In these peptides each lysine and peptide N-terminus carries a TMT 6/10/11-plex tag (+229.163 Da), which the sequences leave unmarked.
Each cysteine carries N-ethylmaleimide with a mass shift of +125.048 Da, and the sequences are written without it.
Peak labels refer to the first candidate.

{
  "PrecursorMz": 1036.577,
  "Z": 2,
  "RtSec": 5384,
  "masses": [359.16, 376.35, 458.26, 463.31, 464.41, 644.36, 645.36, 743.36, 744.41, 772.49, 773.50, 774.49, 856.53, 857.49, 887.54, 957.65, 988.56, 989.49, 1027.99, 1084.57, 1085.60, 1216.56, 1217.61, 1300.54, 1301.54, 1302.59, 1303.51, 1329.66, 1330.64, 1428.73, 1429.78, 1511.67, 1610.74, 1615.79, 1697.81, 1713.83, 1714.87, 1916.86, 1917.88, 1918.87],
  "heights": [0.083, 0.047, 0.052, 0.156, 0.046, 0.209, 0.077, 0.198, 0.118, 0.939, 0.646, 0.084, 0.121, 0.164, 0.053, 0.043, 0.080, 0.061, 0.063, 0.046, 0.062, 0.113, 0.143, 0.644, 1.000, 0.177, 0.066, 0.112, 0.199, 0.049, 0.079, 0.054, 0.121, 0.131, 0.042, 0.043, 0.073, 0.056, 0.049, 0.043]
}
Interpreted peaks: 376.35 y1; 463.31 y2; 772.49 y5; 887.54 y6; 988.56 y7; 1216.56 y8; 1329.66 y9; 1428.73 y10; 1713.83 y13; 857.49 y13^2; 359.16 b1; 458.26 b2; 644.36 b4; 743.36 b5; 856.53 b6; 1084.57 b7; 1300.54 b9; 464.41 y2 iso1; 645.36 b4 iso1; 744.41 b5 iso1; 989.49 y7 iso1
First choice: EVGEVLCTDPLVSK, probability 99%
Mods: only the fixed ones | Molecular formula: C86[13C]8H156N18[15N]2O29S | Cleavages seen: 10 of 13 | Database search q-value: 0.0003 | From protein: Succinate-semialdehyde dehydrogenase, mitochondrial (Aldh5a1, Q8BWF0) | Protein positions: 254-267 | Measured neutral mass: 2071.139 Da | Order not shown by the fragments: G3-E4, P10-V12

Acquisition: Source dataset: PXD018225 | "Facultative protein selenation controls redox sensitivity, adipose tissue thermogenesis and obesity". The sample derives from Mus musculus. Protease: trypsin. The measurements used LTQ Orbitrap Velos as the mass spectrometer and CID for fragmentation. Fragment masses are of low resolution, good to about 0.5 m/z.